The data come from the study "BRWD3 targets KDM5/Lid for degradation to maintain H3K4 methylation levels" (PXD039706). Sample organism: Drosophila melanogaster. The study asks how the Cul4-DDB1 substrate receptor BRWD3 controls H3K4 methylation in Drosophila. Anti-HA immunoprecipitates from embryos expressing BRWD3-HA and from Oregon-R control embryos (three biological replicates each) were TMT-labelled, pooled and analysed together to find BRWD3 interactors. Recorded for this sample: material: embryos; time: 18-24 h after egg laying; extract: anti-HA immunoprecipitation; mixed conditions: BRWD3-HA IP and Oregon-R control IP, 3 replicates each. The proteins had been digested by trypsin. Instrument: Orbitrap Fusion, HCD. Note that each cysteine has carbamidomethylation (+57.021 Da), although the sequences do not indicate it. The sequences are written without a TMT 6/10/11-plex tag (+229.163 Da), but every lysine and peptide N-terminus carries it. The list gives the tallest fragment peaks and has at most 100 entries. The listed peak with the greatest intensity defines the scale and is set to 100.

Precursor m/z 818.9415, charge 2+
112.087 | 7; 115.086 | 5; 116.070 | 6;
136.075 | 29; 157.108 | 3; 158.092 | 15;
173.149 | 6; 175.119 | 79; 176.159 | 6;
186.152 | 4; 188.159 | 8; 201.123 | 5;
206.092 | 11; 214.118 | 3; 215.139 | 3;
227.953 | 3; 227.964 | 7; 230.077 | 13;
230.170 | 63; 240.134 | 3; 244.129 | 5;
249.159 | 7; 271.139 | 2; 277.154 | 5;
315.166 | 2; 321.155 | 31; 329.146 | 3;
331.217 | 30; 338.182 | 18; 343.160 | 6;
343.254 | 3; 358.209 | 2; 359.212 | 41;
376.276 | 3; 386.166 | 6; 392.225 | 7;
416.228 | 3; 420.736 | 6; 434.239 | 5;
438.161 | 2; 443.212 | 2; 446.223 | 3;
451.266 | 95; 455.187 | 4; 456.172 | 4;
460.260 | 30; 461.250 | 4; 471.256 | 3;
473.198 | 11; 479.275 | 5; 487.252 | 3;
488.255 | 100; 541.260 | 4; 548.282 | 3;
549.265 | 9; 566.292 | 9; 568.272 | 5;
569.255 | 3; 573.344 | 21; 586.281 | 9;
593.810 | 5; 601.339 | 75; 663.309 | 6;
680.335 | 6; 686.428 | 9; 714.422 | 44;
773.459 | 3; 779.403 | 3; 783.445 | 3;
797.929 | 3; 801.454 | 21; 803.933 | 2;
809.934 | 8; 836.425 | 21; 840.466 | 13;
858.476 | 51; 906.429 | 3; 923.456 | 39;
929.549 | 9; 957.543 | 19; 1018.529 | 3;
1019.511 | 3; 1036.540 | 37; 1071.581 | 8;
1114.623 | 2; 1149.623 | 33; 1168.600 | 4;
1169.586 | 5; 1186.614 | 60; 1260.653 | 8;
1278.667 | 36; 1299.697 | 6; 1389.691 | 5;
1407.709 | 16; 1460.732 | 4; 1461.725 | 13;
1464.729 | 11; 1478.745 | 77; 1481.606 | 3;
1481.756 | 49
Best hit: EEIISGVNDIYR
Estimated confidence: secure
Mods: only the fixed ones | Matched intensity: 78% | Bonds covered: 11 of 11 | Species: Drosophila melanogaster | Order not shown by the fragments: none
Explained peaks: 175.12 -> y1, 338.18 -> y2, 451.27 -> y3, 566.29 -> y4, 680.34 -> y5, 779.40 -> y6, 836.43 -> y7, 923.46 -> y8, 1036.54 -> y9, 1149.62 -> y10, 1278.67 -> y11, 359.21 -> b1, 488.26 -> b2, 601.34 -> b3, 714.42 -> b4, 801.45 -> b5, 858.48 -> b6, 957.54 -> b7, 1071.58 -> b8, 1186.61 -> b9, 1299.70 -> b10, 157.11 -> y1-H2O, 158.09 -> y1-NH3, 321.16 -> y2-NH3, 434.24 -> y3-NH3, 548.28 -> y4-H2O, 549.27 -> y4-NH3, 663.31 -> y5-NH3, 906.43 -> y8-NH3, 1018.53 -> y9-H2O, 1019.51 -> y9-NH3, 1260.65 -> y11-H2O, 783.45 -> b5-H2O, 840.47 -> b6-H2O, 1168.60 -> b9-H2O, 1169.59 -> b9-NH3, 331.22 -> a1, 460.26 -> a2, 573.34 -> a3, 686.43 -> a4, 773.46 -> a5, 929.55 -> a7, 809.93 -> p-H2O 2+, 201.12 -> int IS, 214.12 -> int VN, 230.08 -> int ND, 244.13 -> int SGV, 249.16 -> int IY-CO, 271.14 -> int GVN, 277.15 -> int IY, 329.15 -> int VND, 343.16 -> int NDI, 386.17 -> int GVND, 112.09 -> Imm-R-NH3, 136.08 -> Imm-Y, 230.17 -> whole tag